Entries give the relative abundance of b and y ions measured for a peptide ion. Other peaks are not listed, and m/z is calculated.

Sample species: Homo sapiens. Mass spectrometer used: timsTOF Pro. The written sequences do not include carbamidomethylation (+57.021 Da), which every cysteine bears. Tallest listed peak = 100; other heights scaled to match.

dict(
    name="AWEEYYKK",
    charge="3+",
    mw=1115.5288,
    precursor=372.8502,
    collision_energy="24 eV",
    mz_array=[275.208,601.334,679.272,730.377,859.420],
    intensity_array=[69.8,46.8,27.8,34.9,100.0],
    assignment=["y2","y4","b5","y5","y6"]
)

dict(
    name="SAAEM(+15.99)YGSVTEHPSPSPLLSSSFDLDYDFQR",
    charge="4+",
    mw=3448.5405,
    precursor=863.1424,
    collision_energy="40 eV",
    mz_array=[230.114,303.178,506.192,565.273,653.291,669.255,726.276,728.336,813.308,824.351,843.363,912.377,929.420,956.447,1071.474,1218.543],
    intensity_array=[36.6,59.5,64.9,16.8,6.9,50.4,62.6,84.7,53.4,27.5,96.9,29.8,100.0,53.4,38.9,6.9],
    assignment=["b3","y2","b5","y4","y10++","b6","b7","y5","b8","b16++","y6","b9","b18++","y7","y8","y9"]
)

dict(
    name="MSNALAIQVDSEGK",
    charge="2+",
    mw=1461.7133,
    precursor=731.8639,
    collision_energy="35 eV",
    mz_array=[333.123,404.160,420.209,535.236,588.281,634.304,762.363,875.447,946.484,1059.568,1130.551,1130.605],
    intensity_array=[60.5,100.0,57.0,32.4,81.6,86.0,46.5,43.8,65.8,53.5,31.6,35.1],
    assignment=["b3","b4","y4","y5","b6","y6","y7","y8","y9","y10","b11","y11"]
)

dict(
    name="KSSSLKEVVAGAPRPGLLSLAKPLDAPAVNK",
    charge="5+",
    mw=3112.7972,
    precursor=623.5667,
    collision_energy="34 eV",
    mz_array=[261.156,360.224,380.714,390.198,430.248,431.261,462.761,479.782,503.282,528.314,562.327,599.351,631.377,662.385,705.907,714.378,760.420,782.944,827.462,839.486,859.488,896.028,924.515,958.557,979.083,996.086,1031.605,1043.113,1052.610,1095.652,1157.652],
    intensity_array=[45.1,54.9,89.5,65.5,50.0,55.6,58.4,52.1,52.8,42.3,76.1,45.1,51.4,39.4,73.9,100.0,47.2,33.1,32.4,87.3,39.4,97.9,28.9,16.2,50.7,38.7,62.7,32.4,37.3,52.1,31.7],
    assignment=["y2","y3","b7++","b4","b8++","y4","y9++","b9++","b5","y5","y11++","y6","b6","y13++","b14++","y7","b7","b16++","y8","b17++","b8","b18++","y9","b9","y19++","b20++","b21++","y21++","y10","b22++","b12"]
)

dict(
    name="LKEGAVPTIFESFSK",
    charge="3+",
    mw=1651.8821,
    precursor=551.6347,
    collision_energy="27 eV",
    mz_array=[242.186,348.208,371.229,372.682,381.213,398.732,428.250,429.224,468.245,499.287,528.274,597.288,598.356,744.356,796.456,857.440,909.540,958.488,1055.541],
    intensity_array=[42.2,35.4,34.5,24.5,44.8,31.6,19.2,15.9,16.2,46.6,38.1,33.9,36.3,100.0,38.4,20.1,18.0,8.6,22.1],
    assignment=["b2","b7++","b3","y6++","y3","b8++","b4","y7++","y4","b5","y9++","y5","b6","y6","b8","y7","b9","y8","y9"]
)

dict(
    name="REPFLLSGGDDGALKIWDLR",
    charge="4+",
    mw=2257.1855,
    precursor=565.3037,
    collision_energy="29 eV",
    mz_array=[288.203,403.230,415.748,422.240,472.290,530.272,536.319,589.309,593.833,643.356,702.393,708.367,751.884,756.440,830.488,843.472,928.489,943.572,1014.609,1071.631,1186.658],
    intensity_array=[47.3,25.5,58.6,85.4,36.8,56.1,27.2,22.2,31.8,100.0,35.6,28.0,33.1,19.3,16.7,23.9,33.1,21.3,32.6,30.1,10.9],
    assignment=["y2","y3","y6++","b7++","y7++","b4","y9++","y4","y10++","b5","y5","y13++","y14++","b6","y6","b7","b17++","y7","y8","y9","y10"]
)

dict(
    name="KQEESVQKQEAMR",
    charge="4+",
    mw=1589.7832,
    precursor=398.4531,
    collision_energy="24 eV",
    mz_array=[306.159,377.197,381.700,386.203,445.729,506.239,515.246,602.278,607.804,634.298,762.393],
    intensity_array=[100.0,87.2,84.8,50.4,46.4,38.4,31.2,47.2,86.4,54.4,64.0],
    assignment=["y2","y3","y6++","b3","y7++","y4","b4","b5","b10++","y5","y6"]
)